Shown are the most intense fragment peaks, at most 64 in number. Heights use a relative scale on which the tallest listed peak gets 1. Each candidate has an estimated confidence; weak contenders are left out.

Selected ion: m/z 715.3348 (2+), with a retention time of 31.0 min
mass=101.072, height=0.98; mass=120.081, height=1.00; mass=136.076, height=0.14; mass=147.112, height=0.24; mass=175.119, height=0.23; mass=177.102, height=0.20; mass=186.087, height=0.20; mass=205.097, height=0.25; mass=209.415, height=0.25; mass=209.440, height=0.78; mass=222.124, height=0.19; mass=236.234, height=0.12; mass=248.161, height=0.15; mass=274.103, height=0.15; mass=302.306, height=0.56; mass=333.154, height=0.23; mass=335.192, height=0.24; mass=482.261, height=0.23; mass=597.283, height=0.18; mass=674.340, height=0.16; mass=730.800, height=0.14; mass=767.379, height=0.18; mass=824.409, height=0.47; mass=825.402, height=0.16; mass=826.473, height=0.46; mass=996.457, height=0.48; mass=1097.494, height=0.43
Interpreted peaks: 120.081: imm F, 101.072: imm Q, 996.457: y10, 824.409: y8, 1097.494: y11, 205.097: b2, 335.192: y3, 147.112: y1, 333.154: b3, 482.261: y4, 186.087: internal GQ, 177.102: a2, 597.283: y5, 767.379: y7, 248.161: y2, 274.103: internal TGD
Peptide call: FGQTGDGGLDFSTK [0.99]
Elemental formula: C62H92N16O23
Intensity explained: 64%
Bond coverage: 10 of 13
Stretches of unproven order: F1-G2, G5-D6, G8-L9

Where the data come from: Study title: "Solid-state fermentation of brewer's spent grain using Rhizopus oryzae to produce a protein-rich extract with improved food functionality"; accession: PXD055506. The study's record names Hordeum vulgare and Rhizopus arrhizus. Experimental condition: treatment: solid-state fermentation with Rhizopus oryzae; material: brewer's spent grain. The peptides come from proteins digested with trypsin. These are HCD spectra acquired on Q Exactive HF.